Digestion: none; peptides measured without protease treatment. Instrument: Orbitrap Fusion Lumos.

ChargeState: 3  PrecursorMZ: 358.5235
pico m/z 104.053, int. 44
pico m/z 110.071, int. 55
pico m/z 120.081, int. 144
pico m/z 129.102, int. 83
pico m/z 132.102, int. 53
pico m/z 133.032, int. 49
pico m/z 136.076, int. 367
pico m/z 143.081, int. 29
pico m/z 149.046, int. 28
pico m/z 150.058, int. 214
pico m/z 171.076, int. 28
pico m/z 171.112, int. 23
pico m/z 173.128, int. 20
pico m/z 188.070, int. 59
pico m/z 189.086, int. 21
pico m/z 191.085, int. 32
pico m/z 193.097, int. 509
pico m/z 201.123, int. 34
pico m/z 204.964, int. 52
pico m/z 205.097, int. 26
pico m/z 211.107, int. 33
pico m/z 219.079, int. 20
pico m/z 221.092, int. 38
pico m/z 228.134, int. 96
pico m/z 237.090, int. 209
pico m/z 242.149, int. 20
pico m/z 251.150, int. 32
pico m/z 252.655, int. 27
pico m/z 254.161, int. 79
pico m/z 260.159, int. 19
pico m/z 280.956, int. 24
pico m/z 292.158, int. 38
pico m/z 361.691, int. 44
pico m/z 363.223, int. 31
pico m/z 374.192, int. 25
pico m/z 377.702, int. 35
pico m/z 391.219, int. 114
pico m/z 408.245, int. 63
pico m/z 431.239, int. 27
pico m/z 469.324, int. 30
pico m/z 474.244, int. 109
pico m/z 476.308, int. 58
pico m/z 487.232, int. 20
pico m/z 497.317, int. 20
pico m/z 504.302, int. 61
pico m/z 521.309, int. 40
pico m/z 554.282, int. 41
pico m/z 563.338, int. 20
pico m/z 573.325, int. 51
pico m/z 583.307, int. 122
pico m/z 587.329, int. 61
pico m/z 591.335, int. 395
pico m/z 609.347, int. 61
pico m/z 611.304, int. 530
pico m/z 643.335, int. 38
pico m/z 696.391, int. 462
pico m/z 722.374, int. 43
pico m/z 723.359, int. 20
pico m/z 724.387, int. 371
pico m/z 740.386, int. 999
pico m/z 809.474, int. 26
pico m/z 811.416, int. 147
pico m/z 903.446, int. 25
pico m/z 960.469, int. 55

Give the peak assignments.
104.053 is imm M; 110.071 is imm H; 136.076 is imm Y; 150.058 is y_1; 171.112 is b_2; 219.079 is y_2-18; 237.090 is y_2; 361.691 is y_6-18^2; 391.219 is int PRH; 474.244 is int GYPR; 487.232 is y_4; 504.302 is int PRHI; 554.282 is int YPRH; 587.329 is b_5; 591.335 is int PRHIS; 643.335 is y_5; 696.391 is a_6; 722.374 is y_6-18; 723.359 is y_6-17; 724.387 is b_6; 740.386 is y_6; 903.446 is y_7; 960.469 is y_8

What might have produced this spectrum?
LGYPRHISM, 99%

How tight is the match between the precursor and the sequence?
m/z (calc) = 358.5235; error = -0.1 ppm.

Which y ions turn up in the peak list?
y1, y2, y4, y5, y6, y7 and y8.